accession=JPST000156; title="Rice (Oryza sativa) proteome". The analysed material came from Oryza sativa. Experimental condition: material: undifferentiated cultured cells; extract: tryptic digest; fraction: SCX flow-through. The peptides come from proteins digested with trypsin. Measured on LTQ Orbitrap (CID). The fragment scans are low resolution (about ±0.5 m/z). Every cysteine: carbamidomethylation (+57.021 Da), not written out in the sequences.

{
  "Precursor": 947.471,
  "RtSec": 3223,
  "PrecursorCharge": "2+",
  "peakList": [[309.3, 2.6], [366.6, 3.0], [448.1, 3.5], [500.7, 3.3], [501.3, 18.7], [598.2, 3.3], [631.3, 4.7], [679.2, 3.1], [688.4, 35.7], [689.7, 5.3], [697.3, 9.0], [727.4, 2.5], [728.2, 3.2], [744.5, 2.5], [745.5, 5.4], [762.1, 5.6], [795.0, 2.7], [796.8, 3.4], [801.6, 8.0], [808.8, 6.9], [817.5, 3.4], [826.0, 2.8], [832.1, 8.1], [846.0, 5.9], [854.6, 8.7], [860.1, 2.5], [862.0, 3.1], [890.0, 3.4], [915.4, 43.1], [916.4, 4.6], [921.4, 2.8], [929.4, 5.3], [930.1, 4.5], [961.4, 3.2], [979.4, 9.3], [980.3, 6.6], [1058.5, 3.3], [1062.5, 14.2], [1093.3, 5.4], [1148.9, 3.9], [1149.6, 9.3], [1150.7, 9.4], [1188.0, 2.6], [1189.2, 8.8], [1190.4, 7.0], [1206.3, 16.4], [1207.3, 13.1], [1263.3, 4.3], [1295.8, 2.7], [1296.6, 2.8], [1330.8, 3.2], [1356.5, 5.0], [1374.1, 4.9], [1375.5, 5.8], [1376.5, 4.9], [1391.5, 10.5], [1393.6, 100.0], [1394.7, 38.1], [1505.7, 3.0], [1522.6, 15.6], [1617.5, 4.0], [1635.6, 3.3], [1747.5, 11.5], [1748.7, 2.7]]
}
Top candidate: DAGQEPFSFNIGQGSVIK - firm
PTMs: none
Monoisotopic mass: 1892.9268 Da
Matched intensity: 78%
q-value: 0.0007
Species: Oryza sativa
Residues the ladder does not order: G14-I17
Assigned peaks:
ion	m/z
y13	1393.6
y9	915.4
y13 isotope	1394.7
y7	688.4
b5	501.3
b11	1206.3
y14	1522.6
y10	1062.5
b11 isotope	1207.3
b17	1747.5
b13	1391.5
b9	979.4
y11	1149.6
y13(2+)	697.3
y16(2+)	854.6
b8	832.1
y8	801.6
b9 isotope	980.3
y13-H2O	1375.5
y14(2+)	762.1
b10	1093.3
y13-H2O isotope	1376.5
y6	631.3
y9 isotope	916.4
b12	1263.3
b16-NH3	1617.5
y17(2+)	890.0
b6	598.2
b7-NH3	728.2
b9-H2O	961.4
y14-NH3	1505.7
y12	1296.6
y15(2+)	826.0
b17 isotope	1748.7